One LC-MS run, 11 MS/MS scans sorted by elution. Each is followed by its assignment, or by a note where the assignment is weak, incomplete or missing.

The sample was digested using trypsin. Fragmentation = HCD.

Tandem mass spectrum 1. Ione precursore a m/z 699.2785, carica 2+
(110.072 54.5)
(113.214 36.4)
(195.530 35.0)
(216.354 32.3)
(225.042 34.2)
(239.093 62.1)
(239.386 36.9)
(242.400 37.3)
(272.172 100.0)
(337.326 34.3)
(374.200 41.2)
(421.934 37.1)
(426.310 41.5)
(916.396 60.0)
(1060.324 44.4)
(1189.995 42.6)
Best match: NDDHEEQEEPR
Confidence in the match: tentative, 60%
Alternatives: something unlisted, tentative, 40%
Explained peaks:
110.072: imm(H)
272.172: y2
916.396: y7

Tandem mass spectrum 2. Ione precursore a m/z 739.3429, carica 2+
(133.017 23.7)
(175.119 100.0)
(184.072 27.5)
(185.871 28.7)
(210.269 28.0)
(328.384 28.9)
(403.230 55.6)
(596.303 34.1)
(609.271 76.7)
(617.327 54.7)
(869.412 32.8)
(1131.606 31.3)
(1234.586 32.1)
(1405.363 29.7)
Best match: AHREDHDVDLDR
Confidence in the match: fairly confident, 90%
Explained peaks:
175.119: y1
403.230: y3
609.271: b5
617.327: y5
869.412: y7

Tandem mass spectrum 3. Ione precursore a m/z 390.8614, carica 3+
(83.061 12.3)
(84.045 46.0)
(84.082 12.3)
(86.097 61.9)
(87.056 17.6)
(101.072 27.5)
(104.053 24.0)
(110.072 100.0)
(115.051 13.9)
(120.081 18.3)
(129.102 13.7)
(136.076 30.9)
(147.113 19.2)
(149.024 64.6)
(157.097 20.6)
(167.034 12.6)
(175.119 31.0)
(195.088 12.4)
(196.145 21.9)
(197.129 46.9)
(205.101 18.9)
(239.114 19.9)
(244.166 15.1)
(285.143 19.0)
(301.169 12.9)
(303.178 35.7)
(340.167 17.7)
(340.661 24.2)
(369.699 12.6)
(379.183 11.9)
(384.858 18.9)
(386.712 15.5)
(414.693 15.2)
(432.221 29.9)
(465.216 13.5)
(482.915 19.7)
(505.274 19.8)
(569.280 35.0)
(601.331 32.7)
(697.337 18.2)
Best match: QLTMQHEQR
Confidence in the match: confident, 99%
Explained peaks:
84.045: imm(E-H2O)
86.097: imm(L/I)
101.072: a1
104.053: imm(M)
110.072: imm(H)
175.119: y1
285.143: y4++
303.178: y2
340.167: y5-H2O++
340.661: y5-NH3++
384.858: precursor-H2O+++
414.693: y6++
432.221: y3
465.216: y7++
569.280: y4
697.337: y5

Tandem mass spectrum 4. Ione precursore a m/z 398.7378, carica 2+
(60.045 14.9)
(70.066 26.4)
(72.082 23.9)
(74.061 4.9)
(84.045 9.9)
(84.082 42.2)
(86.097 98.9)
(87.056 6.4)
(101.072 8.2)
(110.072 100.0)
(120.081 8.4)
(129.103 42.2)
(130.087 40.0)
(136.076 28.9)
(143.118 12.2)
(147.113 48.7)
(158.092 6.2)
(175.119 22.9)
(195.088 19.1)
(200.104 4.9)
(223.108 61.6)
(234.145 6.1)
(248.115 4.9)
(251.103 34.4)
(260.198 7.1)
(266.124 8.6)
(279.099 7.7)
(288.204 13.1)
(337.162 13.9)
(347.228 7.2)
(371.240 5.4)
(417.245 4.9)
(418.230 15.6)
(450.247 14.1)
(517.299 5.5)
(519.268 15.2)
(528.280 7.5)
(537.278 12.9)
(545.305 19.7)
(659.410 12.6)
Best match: HGAALSLK
Confidence in the match: confident, 99%
Explained peaks:
60.045: imm(S)
84.082: imm(K-NH3)
86.097: imm(L/I)
110.072: imm(H)
129.103: y1-H2O
130.087: y1-NH3
147.113: y1
195.088: b2
200.104: int. GAA
248.115: b3-H2O
260.198: y2
266.124: b3
337.162: b4
347.228: y3
450.247: b5
519.268: b6-H2O
537.278: b6
659.410: y7

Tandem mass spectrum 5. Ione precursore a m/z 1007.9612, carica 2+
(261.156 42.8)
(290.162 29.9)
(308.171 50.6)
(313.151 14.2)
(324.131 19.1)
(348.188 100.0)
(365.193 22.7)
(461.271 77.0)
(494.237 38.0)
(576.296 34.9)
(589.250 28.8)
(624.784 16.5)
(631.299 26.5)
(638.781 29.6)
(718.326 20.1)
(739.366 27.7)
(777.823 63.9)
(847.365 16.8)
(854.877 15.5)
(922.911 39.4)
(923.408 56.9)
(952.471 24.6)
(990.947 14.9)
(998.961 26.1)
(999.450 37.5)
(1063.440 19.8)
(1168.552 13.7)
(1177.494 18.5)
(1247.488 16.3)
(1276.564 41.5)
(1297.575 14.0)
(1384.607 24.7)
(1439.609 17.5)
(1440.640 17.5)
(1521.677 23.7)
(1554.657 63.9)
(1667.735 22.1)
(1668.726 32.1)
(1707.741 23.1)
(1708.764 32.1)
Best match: GIHGEHSESEGGVYDISNK
Confidence in the match: confident, 99%
Explained peaks:
261.156: y2
290.162: b3-H2O
308.171: b3
324.131: int. HGE
348.188: y3
365.193: b4
461.271: y4
494.237: b5
576.296: y5
589.250: b12++
631.299: b6
638.781: b13++
718.326: b7
739.366: y6
777.823: b15++
847.365: b8
922.911: y17++
923.408: y17++ isotope
952.471: y9
998.961: precursor-H2O++
999.450: precursor-NH3++
1063.440: b10
1168.552: y11
1177.494: b12
1276.564: b13
1297.575: y12
1384.607: y13
1439.609: b14
1521.677: y14
1554.657: b15
1667.735: b16
1668.726: b16 isotope
1707.741: y16

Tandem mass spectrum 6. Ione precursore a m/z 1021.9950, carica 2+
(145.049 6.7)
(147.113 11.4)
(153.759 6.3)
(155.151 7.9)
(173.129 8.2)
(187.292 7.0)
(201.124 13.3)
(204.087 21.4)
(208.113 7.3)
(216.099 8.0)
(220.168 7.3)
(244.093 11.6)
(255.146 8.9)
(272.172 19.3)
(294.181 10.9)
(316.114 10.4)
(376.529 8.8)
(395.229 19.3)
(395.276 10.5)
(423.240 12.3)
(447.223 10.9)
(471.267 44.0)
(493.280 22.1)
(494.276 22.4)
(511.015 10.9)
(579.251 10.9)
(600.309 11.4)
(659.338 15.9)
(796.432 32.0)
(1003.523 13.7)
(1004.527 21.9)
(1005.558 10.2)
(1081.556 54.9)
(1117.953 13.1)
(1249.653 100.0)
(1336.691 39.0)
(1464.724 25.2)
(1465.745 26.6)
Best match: FSTNEGASPAPTSPIDAQPR
Confidence in the match: fairly confident, 90%
Explained peaks:
216.099: int. TN
244.093: int. NE
255.146: y2-NH3
272.172: y2
471.267: y4
579.251: b5
796.432: y7
1081.556: y10
1249.653: y12
1336.691: y13
1464.724: y15

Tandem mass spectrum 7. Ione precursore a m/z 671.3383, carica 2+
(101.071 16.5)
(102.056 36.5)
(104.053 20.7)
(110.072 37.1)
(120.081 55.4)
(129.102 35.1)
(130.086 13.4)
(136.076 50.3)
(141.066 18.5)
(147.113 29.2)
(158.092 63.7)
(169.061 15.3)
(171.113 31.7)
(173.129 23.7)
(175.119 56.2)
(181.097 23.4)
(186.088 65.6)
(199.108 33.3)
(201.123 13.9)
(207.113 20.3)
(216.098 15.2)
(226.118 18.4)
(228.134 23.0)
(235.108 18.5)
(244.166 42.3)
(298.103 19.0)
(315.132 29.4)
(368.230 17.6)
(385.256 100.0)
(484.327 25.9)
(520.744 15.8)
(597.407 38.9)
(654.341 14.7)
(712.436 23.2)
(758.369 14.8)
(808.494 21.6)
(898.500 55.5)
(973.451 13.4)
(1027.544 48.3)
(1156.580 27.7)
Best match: NAEEGEDLVPIR
Confidence in the match: confident, 99%
Explained peaks:
102.056: imm(E)
158.092: a2
169.061: b2-NH3
175.119: y1
186.088: b2
298.103: b3-NH3
315.132: b3
368.230: y3-NH3
385.256: y3
484.327: y4
597.407: y5
712.436: y6
898.500: y8
1027.544: y9
1156.580: y10

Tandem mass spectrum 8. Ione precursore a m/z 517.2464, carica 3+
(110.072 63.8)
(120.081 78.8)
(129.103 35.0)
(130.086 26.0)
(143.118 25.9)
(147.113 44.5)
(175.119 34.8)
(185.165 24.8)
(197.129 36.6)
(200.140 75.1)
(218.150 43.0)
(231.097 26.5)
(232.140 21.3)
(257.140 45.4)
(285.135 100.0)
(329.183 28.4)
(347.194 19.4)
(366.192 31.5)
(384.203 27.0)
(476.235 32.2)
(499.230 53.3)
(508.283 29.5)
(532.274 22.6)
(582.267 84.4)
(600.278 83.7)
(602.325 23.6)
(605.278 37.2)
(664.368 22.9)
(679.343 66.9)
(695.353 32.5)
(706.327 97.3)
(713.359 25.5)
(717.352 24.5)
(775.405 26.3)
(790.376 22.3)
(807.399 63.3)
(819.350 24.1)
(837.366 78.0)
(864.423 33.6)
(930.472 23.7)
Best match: HFVDTIMTEEEAK
Confidence in the match: confident, 99%
Explained peaks:
110.072: imm(H)
120.081: imm(F)
129.103: y1-H2O
130.086: y1-NH3
147.113: y1
200.140: y2-H2O
218.150: y2
231.097: int. TE
257.140: a2
285.135: b2
329.183: y3-H2O
347.194: y3
366.192: b3-H2O
384.203: b3
476.235: y4
499.230: b4
582.267: b5-H2O
600.278: b5
605.278: y5
695.353: b6-H2O
706.327: y6
713.359: b6
819.350: y7-H2O
837.366: y7

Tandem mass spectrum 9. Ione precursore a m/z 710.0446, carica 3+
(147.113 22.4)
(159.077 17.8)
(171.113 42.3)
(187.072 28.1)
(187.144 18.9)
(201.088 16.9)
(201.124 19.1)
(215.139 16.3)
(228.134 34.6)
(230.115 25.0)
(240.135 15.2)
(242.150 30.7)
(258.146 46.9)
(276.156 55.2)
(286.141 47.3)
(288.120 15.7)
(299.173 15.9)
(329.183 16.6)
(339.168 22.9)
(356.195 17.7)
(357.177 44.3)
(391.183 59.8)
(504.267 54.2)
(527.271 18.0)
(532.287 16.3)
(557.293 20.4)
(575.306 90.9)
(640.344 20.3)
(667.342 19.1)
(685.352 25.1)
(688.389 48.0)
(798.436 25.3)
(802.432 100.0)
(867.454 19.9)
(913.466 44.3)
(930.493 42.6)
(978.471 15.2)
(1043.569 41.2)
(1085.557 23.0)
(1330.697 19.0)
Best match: AVGEVTQLSAELQNLALDEK
Confidence in the match: confident, 99%
Explained peaks:
147.113: y1
159.077: int. SA
171.113: b2
187.072: int. GE
201.088: int. AE
201.124: int. VT
228.134: b3
230.115: int. TQ
242.150: int. QL
258.146: y2-H2O
276.156: y2
286.141: int. VGE
288.120: int. SAE
299.173: int. NLA
329.183: a4
339.168: b4-H2O
356.195: int. LQN
357.177: b4
391.183: y3
504.267: y4
557.293: b6
575.306: y5
667.342: b7-H2O
685.352: b7
688.389: y6
798.436: b8
802.432: y7
867.454: b9-H2O
913.466: y8-NH3
930.493: y8
1043.569: y9
1085.557: b11
1330.697: y12

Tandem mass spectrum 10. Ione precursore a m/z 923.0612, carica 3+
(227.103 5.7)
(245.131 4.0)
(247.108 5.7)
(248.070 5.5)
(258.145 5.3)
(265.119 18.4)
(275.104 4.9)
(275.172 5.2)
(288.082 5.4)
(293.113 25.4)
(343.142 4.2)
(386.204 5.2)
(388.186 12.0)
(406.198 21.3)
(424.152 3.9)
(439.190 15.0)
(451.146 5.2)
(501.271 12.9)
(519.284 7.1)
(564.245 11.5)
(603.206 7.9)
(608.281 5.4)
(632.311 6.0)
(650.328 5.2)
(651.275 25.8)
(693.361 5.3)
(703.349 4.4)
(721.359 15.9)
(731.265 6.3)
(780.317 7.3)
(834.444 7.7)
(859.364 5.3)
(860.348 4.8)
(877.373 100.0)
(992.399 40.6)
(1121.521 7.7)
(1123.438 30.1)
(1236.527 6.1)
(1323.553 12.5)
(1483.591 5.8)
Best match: EYLLMAIDDGYC[+57.0215]SLMDPESC[+57.0215]EQK
Confidence in the match: confident, 99%
Explained peaks:
227.103: int. PE
245.131: int. LM
248.070: int. C[+57.0215]S
258.145: y2-NH3
265.119: a2
275.104: b2-H2O
275.172: y2
288.082: int. DDG
293.113: b2
386.204: y3-H2O
388.186: b3-H2O
406.198: b3
439.190: y7++
451.146: int. DDGY
501.271: b4-H2O
519.284: b4
564.245: y4
603.206: int. PESC[+57.0215]E
632.311: b5-H2O
650.328: b5
651.275: y5
693.361: a6
703.349: b6-H2O
721.359: b6
731.265: int. PESC[+57.0215]EQ
780.317: y6
834.444: b7
859.364: y7-H2O
860.348: y7-NH3
877.373: y7
992.399: y8
1121.521: b10
1123.438: y9
1236.527: y10
1323.553: y11
1483.591: y12

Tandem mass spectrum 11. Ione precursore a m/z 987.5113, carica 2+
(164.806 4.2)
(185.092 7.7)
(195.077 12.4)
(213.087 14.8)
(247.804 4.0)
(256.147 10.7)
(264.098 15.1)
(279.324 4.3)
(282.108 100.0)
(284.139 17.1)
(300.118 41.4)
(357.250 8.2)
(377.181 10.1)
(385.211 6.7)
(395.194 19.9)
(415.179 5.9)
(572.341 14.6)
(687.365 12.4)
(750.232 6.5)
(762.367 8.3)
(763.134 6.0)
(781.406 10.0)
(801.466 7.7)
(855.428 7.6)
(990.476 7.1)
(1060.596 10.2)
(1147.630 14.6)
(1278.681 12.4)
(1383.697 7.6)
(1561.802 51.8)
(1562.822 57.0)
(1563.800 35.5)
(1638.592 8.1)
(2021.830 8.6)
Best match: DPSIPWMSFLLDTNPLK
Confidence in the match: confident, 99%
Explained peaks:
185.092: a2
195.077: b2-H2O
213.087: b2
282.108: b3-H2O
284.139: int. PW
300.118: b3
357.250: y3
395.194: b4-H2O
415.179: int. PWM
572.341: y5
687.365: y6
762.367: int. PWMSFL
781.406: y13++
1060.596: y9
1147.630: y10
1278.681: y11
1561.802: y13